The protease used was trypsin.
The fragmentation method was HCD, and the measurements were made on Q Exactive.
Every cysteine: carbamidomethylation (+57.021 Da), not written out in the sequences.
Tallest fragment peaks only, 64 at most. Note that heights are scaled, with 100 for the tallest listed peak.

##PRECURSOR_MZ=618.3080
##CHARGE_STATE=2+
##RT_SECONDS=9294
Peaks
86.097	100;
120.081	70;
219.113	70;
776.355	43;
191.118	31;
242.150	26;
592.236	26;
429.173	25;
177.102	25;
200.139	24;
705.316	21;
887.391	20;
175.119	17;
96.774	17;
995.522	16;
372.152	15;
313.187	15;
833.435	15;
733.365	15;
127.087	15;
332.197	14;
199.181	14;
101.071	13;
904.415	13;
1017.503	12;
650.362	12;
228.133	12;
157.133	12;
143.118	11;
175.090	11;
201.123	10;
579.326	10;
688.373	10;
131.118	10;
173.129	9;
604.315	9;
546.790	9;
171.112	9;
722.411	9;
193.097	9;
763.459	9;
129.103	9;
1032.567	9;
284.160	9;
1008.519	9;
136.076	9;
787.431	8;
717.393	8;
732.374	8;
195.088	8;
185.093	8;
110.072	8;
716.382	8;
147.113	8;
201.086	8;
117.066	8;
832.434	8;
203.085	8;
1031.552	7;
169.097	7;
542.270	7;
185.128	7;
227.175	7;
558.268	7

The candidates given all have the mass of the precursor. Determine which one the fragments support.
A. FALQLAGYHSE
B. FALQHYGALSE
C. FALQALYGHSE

Select C (FALQALYGHSE).

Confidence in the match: very high
What each peak is:
m/z 86.097: imm. L/I
m/z 101.071: imm. Q
m/z 110.072: imm. H
m/z 120.081: imm. F
m/z 136.076: imm. Y
m/z 157.133: internal AL-28
m/z 185.128: internal AL
m/z 191.118: a2
m/z 195.088: internal GH
m/z 219.113: b2
m/z 242.150: internal LQ
m/z 313.187: internal ALQ
m/z 332.197: b3
m/z 372.152: y3
m/z 429.173: y4
m/z 592.236: y5
m/z 705.316: y6
m/z 776.355: y7
m/z 887.391: y8-17
m/z 904.415: y8
m/z 1017.503: y9